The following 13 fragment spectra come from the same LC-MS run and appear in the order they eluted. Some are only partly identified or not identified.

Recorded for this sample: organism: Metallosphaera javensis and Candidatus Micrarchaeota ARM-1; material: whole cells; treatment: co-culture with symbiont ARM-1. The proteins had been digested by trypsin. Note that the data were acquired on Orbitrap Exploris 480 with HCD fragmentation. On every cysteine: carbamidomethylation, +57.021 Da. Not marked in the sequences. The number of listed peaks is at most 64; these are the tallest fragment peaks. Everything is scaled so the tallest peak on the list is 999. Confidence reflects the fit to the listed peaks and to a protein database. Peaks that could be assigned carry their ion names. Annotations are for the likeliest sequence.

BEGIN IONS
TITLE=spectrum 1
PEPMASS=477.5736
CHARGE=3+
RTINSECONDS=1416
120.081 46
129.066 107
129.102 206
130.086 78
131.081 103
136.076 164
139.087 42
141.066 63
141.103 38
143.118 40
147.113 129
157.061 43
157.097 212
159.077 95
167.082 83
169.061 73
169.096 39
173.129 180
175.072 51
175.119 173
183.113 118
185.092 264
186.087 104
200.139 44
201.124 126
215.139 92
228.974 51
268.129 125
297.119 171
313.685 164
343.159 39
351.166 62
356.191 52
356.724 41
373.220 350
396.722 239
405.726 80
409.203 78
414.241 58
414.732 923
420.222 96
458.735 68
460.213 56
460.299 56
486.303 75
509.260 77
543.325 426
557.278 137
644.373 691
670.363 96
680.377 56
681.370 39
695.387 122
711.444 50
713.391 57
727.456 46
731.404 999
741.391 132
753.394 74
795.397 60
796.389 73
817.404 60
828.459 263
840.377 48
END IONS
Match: unassigned
Measured neutral mass: 1429.699 Da

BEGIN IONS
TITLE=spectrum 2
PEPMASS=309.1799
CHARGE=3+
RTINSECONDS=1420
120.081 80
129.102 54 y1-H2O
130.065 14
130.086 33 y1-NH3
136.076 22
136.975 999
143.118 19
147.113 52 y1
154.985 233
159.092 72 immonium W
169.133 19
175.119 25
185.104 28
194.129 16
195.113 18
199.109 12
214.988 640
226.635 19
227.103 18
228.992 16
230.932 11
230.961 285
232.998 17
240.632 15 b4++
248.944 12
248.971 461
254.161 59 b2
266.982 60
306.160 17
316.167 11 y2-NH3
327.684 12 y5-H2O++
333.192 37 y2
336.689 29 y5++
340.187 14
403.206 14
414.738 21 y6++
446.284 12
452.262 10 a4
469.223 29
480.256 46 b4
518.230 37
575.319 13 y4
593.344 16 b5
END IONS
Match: PRPEIWK (90%)
Elemental formula: C44H68N12O10
Precursor error: -0.3 ppm
Intensity explained: 13%
Measured neutral mass: 924.518 Da

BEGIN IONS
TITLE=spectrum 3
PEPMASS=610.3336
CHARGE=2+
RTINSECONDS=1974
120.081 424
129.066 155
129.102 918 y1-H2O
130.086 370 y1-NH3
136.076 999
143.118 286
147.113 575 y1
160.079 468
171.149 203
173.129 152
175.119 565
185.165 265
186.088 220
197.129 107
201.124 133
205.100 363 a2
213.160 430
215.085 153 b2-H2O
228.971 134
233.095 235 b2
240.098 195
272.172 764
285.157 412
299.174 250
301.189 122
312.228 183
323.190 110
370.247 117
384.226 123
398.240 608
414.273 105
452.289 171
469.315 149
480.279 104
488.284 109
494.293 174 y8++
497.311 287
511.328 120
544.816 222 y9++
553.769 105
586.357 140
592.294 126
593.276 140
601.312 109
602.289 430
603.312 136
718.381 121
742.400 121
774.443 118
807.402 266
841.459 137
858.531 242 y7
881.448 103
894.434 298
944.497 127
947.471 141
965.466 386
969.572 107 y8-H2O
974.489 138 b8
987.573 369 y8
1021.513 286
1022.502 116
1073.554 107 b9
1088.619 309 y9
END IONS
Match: MTEDELK(+14.02)LVK (45%); alternatively MTED(+14.02)ELKLVK (30%); alternatively MTEDE(+14.02)LKLVK (15%)
The doubt is over which residue is modified.
Measured neutral mass: 1218.653 Da

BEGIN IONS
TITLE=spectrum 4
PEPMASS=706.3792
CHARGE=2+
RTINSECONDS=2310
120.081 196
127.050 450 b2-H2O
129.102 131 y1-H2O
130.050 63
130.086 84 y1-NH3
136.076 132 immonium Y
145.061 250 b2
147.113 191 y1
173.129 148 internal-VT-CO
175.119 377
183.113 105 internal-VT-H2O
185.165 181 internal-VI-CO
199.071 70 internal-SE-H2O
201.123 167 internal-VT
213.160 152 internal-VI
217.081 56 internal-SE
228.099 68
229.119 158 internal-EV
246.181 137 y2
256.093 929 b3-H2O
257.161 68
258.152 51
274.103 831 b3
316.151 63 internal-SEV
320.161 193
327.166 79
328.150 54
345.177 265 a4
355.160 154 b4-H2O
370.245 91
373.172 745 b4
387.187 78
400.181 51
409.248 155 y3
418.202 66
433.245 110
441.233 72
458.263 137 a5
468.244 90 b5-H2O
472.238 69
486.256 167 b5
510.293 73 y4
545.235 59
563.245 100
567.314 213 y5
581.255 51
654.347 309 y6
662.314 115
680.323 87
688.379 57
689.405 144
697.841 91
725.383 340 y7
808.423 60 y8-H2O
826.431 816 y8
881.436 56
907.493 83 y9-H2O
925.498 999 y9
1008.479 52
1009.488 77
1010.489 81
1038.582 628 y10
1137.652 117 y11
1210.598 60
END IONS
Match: GSEVIVTASGTYVK as its M+1 isotope (99%)
Elemental formula: C62H103N15O22
Intensity explained: 78%
Measured neutral mass: 1410.744 Da (M+1 peak)

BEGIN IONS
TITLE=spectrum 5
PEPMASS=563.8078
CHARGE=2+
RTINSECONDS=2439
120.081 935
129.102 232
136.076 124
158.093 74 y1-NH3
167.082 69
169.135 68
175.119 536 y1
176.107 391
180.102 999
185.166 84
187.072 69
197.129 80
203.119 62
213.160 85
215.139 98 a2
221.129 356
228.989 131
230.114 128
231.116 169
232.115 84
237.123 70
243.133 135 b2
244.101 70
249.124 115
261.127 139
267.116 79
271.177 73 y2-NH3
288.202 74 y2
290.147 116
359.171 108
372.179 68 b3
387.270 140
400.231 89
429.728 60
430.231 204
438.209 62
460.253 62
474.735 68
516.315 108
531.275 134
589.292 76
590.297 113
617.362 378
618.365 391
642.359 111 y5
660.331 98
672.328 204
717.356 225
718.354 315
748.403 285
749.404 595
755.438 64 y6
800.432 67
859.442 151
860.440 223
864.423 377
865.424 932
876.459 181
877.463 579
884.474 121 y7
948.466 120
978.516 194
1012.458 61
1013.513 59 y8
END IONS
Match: IEEIEPQIR (85%)
Elemental formula: C49H83N13O17
Precursor error: -1.7 ppm
Intensity explained: 11%
Measured neutral mass: 1125.601 Da

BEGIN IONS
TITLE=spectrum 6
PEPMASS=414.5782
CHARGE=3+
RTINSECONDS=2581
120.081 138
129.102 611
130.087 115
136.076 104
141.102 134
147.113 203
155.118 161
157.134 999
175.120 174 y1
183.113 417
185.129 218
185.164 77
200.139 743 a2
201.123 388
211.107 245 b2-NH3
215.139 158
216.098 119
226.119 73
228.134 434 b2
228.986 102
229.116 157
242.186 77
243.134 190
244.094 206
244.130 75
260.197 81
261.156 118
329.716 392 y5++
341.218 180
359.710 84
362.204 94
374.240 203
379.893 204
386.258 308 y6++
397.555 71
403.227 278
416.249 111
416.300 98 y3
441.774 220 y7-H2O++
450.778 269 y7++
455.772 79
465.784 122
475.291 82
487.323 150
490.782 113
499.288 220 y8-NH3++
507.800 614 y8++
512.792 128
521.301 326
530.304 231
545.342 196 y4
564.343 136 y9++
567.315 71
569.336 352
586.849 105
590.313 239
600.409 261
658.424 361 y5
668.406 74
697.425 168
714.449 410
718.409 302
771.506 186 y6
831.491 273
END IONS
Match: NLNEILEK(+14.02)VR (85%)
Elemental formula: C54H96N16O17
Precursor error: -0.9 ppm
Intensity explained: 32%
Measured neutral mass: 1240.713 Da

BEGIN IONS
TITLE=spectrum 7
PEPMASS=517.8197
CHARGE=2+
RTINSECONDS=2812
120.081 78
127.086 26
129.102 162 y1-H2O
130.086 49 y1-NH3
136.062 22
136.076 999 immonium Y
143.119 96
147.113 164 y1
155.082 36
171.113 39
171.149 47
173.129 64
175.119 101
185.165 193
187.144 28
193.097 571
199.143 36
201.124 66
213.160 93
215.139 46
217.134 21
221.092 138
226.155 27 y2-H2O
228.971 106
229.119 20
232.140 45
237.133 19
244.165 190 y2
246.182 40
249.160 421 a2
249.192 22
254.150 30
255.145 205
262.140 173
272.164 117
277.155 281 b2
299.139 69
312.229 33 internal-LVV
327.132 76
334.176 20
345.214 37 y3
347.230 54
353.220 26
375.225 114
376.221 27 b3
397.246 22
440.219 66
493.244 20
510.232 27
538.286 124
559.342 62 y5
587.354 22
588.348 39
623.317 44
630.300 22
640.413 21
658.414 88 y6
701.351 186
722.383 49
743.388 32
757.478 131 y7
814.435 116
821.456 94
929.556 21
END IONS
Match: YLVVTLTPK as its M+1 isotope (99%)
Elemental formula: C50H84N10O13
Intensity explained: 42%
Measured neutral mass: 1033.625 Da (M+1 peak)

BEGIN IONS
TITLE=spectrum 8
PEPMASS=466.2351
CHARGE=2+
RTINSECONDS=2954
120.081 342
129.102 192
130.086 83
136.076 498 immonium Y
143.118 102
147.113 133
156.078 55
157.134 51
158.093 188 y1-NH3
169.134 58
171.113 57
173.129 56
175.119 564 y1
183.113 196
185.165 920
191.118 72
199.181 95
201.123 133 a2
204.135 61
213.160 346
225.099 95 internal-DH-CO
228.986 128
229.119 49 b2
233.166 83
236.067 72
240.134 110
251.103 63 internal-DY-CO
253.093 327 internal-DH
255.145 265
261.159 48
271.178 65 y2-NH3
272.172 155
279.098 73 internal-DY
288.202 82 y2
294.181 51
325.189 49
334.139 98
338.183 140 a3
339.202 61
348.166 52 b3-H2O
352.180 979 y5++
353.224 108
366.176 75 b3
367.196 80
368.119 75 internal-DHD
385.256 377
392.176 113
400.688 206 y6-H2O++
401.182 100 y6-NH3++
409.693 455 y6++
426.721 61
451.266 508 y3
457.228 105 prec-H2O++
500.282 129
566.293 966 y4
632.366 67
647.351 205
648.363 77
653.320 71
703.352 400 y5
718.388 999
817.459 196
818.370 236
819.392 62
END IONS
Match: LDHDYLR (99%)
Elemental formula: C41H62N12O13
Precursor error: -0.3 ppm
Intensity explained: 48%
Measured neutral mass: 930.456 Da

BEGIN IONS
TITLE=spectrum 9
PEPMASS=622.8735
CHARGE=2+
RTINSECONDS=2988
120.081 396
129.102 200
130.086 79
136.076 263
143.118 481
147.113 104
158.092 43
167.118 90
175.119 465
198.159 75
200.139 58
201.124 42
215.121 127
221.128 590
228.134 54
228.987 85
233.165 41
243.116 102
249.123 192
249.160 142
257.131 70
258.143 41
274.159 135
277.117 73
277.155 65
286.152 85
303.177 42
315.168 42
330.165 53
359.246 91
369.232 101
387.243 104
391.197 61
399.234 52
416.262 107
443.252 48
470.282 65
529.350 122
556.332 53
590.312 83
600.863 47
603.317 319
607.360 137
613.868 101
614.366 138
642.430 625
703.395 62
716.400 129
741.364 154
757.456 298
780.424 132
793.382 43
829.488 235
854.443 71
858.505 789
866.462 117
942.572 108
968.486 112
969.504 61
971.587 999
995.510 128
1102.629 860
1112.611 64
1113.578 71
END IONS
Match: not identified
Measured neutral mass: 1243.732 Da

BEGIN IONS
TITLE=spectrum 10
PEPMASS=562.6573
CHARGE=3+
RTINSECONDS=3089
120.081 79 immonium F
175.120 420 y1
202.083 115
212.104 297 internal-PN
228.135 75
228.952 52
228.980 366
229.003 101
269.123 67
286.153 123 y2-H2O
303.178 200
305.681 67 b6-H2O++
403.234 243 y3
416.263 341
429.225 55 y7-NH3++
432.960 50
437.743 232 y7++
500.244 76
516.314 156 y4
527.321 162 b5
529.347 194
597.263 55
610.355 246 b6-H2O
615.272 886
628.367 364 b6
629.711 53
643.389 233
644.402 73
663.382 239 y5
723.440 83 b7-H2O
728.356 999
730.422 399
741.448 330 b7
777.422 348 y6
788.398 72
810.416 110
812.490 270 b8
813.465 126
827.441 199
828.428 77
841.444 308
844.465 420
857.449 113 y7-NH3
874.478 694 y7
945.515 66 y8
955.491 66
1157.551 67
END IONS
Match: K(+14.02)ELAATLAPNFIVER (65%); alternatively KE(+14.02)LAATLAPNFIVER (20%)
The doubt is over which residue is modified.
Measured neutral mass: 1684.950 Da

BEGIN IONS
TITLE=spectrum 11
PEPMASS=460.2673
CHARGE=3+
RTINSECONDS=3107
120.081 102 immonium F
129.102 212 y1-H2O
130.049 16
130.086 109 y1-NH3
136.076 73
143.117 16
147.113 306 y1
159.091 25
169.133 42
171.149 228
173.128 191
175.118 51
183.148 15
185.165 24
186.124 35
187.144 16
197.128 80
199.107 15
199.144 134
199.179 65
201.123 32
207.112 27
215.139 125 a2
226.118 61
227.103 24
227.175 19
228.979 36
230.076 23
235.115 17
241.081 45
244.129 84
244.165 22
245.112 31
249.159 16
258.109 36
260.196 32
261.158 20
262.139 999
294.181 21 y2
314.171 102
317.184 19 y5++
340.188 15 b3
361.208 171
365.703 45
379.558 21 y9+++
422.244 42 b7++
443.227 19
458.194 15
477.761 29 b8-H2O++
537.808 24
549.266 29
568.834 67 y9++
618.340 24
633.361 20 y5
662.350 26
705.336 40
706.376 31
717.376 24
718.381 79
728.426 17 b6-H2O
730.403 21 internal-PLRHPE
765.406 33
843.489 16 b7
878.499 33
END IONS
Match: ELPLRHPELFK (99%)
Elemental formula: C65H103N17O16
Precursor error: +2.3 ppm
Intensity explained: 26%
Measured neutral mass: 1377.780 Da

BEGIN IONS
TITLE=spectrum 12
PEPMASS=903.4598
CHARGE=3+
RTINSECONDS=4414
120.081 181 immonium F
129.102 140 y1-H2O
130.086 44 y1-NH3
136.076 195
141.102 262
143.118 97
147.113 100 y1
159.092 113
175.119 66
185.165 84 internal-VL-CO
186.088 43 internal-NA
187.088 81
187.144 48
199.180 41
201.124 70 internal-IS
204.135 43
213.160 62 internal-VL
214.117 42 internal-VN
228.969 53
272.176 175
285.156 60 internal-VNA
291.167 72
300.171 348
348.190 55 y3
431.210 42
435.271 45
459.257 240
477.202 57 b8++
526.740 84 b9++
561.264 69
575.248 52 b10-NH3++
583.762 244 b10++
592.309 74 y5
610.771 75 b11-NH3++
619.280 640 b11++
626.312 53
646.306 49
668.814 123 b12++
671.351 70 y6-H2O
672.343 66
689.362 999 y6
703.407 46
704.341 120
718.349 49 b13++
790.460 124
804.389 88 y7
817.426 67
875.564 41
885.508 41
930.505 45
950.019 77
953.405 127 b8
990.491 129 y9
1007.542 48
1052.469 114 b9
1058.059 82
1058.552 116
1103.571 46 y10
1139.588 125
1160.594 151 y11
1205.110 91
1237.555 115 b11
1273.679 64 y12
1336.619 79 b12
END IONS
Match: DSM(+15.99)AK(+14.02)FNEVNAVVLGISVDPPFSNK (35%); alternatively D(+14.02)SM(+15.99)AKFNEVNAVVLGISVDPPFSNK (25%); alternatively DSM(+15.99)AKFNE(+14.02)VNAVVLGISVDPPFSNK (15%); alternatively DSM(+15.99)AKFNE(+14.02)VNAVVIGISVDPPFSNK (10%)
Measured neutral mass: 2707.358 Da

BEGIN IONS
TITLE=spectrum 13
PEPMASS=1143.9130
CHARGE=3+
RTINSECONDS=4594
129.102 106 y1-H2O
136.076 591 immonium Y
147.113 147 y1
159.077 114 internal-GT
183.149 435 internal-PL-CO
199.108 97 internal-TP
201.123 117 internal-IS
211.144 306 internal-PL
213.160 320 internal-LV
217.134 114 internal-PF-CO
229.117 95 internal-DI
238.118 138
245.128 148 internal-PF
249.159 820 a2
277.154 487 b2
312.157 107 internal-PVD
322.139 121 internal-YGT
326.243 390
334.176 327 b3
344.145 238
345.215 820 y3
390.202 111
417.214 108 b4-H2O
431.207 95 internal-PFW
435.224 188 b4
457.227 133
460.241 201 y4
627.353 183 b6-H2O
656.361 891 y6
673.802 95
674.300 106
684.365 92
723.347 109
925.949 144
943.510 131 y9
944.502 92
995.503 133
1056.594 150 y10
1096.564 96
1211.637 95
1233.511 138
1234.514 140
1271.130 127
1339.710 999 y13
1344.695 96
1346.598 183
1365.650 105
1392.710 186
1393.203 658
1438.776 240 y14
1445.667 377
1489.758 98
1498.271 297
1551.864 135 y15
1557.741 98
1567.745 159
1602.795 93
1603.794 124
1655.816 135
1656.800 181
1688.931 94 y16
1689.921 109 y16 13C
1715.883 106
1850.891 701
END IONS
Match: LYGTPLPFWYCDNLHLVPADISSLPVDPTK as its M+1 isotope (50%); alternatively LYGTPLPFWYCDN(+0.98)LHLVPADISSLPVDPTK (40%)
The extra dalton could be deamidation or an isotope peak.
Measured neutral mass: 3428.717 Da (M+1 peak)